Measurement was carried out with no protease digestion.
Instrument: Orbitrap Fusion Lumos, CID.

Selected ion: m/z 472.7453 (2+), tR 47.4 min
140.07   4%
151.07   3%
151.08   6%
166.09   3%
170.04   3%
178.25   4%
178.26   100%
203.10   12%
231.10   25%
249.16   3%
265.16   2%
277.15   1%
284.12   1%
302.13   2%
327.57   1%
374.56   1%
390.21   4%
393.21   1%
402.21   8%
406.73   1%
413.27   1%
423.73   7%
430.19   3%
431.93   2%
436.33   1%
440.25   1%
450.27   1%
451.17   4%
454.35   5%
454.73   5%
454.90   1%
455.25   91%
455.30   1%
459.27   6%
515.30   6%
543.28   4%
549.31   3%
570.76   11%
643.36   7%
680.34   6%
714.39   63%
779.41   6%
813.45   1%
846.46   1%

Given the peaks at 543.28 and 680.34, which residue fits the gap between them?
The spacing comes out at 137.06. That corresponds to histidine (H), residue mass 137.06.

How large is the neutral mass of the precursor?
In daltons, 943.476, from (m/z − 1.00728) × 2.

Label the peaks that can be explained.
y1 +F = 166.09, y2 +V = 265.16, y3 +H = 402.21, y4 +I = 515.30, y5 +Q = 643.36, y6 +A = 714.39, b2 +TE = 231.10, b3 +A = 302.13, b4 +Q = 430.19, b5 +I = 543.28, b6 +H = 680.34, b7 +V = 779.41, b7^2 = 390.21, b3-18 = 284.12, a2 = 203.10

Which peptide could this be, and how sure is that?
TEAQIHVF
Confidence: 0.99

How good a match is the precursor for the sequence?
Calculation gives m/z 472.7454, hence an error of -0.3 ppm.